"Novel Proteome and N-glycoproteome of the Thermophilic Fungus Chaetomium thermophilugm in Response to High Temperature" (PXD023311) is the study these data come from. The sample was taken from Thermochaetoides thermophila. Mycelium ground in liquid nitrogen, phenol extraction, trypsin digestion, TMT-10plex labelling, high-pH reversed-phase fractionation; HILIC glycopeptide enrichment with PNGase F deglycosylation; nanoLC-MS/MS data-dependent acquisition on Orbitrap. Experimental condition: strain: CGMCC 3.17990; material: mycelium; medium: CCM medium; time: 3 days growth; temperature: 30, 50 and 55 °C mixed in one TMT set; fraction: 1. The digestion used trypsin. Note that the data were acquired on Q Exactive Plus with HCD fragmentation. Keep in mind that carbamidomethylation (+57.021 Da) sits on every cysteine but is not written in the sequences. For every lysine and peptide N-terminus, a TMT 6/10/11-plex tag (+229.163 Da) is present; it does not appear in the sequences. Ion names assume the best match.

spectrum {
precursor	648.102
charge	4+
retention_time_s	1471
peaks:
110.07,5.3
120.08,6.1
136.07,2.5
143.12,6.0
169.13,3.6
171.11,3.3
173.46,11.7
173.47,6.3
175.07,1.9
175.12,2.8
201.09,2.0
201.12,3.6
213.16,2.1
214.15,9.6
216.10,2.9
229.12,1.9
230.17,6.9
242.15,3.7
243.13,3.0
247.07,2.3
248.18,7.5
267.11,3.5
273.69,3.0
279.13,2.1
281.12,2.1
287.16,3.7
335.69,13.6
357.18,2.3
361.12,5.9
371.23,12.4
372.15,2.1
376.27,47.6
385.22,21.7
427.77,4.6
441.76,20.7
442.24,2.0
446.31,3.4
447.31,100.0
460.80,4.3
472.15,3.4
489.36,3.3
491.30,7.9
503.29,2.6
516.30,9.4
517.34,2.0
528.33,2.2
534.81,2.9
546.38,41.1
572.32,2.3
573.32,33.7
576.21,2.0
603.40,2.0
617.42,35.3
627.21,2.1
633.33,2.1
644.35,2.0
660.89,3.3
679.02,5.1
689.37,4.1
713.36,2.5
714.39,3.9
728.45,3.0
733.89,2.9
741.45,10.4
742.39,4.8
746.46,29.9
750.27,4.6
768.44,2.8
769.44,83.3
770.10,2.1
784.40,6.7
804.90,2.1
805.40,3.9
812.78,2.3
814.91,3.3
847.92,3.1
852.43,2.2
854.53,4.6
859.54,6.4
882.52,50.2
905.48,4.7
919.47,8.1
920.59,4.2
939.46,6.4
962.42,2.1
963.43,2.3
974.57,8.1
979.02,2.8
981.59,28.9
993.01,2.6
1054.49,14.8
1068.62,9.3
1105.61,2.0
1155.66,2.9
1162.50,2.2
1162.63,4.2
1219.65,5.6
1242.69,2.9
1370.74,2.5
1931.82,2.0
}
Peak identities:
y2+ 447.31
b6+ 769.44
b7+ 882.52
y1+ 376.27
y3+ 546.38
y4+ 617.42
b4+ 573.32
y5+ 746.46
b8+ 981.59
a6+ 741.45
b3+ 516.30
b9+ 1068.62
y7+ 974.57
tag ion 230.17
y6+ 859.54
AV-CO internal 143.12
GGMD internal 361.12
y10+ 1219.65
a7+ 854.53
y9+ 1162.63
AVA internal 242.15
DI-CO internal 201.12
AV internal 171.11
IE internal 243.13
y3++ 273.69
y5-H2O+ 728.45
b10+ 1155.66
b11+ 1242.69
SQ internal 216.10
b12+ 1370.74
MD internal 247.07
VI internal 213.16
y8+ 1105.61
EA internal 201.09
SS internal 175.07
DI internal 229.12
Interpretation: ASQGPVIVSSSQGGMDIEAVAK
Certainty: very strong
Runners-up: n/a
Mods: only the fixed ones
Formula: C105[13C]8H191N27[15N]2O37S
Calculated monoisotopic mass: 2588.3885 Da
Intensity explained: 65%
Bonds covered: 18 of 21
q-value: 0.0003
Taxon: Chaetomium thermophilum
Measured neutral mass: 2588.379 Da
Order not fixed by the main ion series: A1-Q3, P5-V6